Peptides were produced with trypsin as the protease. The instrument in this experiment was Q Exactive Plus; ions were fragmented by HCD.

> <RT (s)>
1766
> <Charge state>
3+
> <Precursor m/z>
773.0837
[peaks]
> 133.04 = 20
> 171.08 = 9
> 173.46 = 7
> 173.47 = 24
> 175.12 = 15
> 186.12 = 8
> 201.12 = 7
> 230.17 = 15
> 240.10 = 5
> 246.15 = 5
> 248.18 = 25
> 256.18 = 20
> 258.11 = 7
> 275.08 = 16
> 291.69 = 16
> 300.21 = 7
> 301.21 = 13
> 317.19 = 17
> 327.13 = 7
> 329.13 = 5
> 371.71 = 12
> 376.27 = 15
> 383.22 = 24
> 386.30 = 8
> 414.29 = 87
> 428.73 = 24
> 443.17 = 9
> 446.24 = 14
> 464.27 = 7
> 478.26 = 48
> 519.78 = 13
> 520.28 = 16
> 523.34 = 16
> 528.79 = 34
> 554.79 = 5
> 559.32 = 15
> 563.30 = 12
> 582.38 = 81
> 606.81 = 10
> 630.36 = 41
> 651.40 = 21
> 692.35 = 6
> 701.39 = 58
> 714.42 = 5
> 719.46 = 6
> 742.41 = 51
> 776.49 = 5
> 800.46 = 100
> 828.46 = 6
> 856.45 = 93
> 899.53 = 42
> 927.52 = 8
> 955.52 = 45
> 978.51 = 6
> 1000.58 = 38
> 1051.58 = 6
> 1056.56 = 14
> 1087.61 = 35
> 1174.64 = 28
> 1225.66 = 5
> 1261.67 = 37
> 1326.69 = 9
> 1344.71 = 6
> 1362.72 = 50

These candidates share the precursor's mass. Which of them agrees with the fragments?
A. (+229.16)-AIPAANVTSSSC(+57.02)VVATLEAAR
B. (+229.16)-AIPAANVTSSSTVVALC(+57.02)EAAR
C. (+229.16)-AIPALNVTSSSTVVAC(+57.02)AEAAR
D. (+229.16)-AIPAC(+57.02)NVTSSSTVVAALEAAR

D. A count of matched b and y ions gives 8 for A, 7 for B, 7 for C and 21 for D.

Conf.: 99%
Peaks accounted for:
mz,ion
175.12,y1
246.15,y2
317.19,y3
446.24,y4
559.32,y5
630.36,y6
701.39,y7
800.46,y8
899.53,y9
1000.58,y10
1087.61,y11
1174.64,y12
1261.67,y13
1362.72,y14
301.21,b1
414.29,b2
582.38,b4
742.41,b5
856.45,b6
955.52,b7
1056.56,b8
1344.71,y14-H2O
386.30,a2
714.42,a5
828.46,a6
927.52,a7
201.12,internal VT
275.08,internal C(+57.02)N
329.13,internal PAC(+57.02)
443.17,internal PAC(+57.02)N
133.04,imm. C(cam)
230.17,intact tag